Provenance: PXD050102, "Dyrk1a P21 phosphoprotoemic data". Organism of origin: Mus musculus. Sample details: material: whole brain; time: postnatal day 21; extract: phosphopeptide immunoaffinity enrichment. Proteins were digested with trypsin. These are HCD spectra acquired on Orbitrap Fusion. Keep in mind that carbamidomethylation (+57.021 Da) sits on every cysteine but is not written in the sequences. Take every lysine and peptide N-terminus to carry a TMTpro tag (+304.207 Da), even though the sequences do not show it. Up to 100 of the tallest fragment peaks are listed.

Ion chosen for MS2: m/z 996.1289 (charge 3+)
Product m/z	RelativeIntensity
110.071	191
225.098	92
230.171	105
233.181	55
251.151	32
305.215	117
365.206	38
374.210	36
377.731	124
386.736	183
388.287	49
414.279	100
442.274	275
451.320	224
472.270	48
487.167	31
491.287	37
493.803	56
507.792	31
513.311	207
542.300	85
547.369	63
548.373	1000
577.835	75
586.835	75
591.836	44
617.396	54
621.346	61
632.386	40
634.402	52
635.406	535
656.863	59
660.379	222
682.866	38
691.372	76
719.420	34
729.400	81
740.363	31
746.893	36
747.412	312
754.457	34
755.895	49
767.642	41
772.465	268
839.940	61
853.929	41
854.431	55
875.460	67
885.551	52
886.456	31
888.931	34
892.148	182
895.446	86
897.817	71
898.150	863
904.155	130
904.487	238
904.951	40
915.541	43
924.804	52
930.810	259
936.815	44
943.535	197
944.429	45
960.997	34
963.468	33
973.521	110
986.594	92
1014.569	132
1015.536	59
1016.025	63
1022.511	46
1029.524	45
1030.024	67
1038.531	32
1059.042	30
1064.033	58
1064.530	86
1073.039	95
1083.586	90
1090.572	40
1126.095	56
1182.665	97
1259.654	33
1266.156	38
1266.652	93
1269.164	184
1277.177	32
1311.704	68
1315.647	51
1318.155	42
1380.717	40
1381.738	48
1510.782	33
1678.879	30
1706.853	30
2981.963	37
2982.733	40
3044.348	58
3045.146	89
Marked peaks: y2 (548.373); y3 (635.406); b4 (747.412); b1 (442.274); y4 (772.465); y1 (451.320); b3 (660.379); b2 (513.311); b6 (943.535); Imm-H (110.071); y4++ (386.736); b7 (1014.569); y4-H2O++ (377.731); whole tag (305.215); a1 (414.279); b9-H3PO4 (1182.665); y6 (986.594); HS internal (225.098); b8-H3PO4 (1083.586); b8-H3PO4++ (542.300); b4-H2O (729.400); y8++ (586.835); b10-H3PO4 (1311.704); y9-H3PO4++ (621.346); y10-H3PO4++ (656.863); y6++ (493.803); y3-H2O (617.396); y5 (885.551); b6++ (472.270); b9-H3PO4++ (591.836); a6 (915.541); a3 (632.386); b4-H2O++ (365.206); b4++ (374.210); y4-H2O (754.457); a4 (719.420); precursor-H3PO4+++ (963.468); LH internal (251.151); b7++ (507.792); y11-H3PO4++ (740.363)
Sequence: HAFSPVAS(ph)VES(ph)AS(ph)GETLHSPK 99%
Mods: phosphorylation on S8, phosphorylation on S11 and phosphorylation on S13
Bonds covered: 13 of 20
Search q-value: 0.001
Precursor neutral mass: 2985.365 Da
Residues the ladder does not order: P5-V6, S8-S13, G14-E15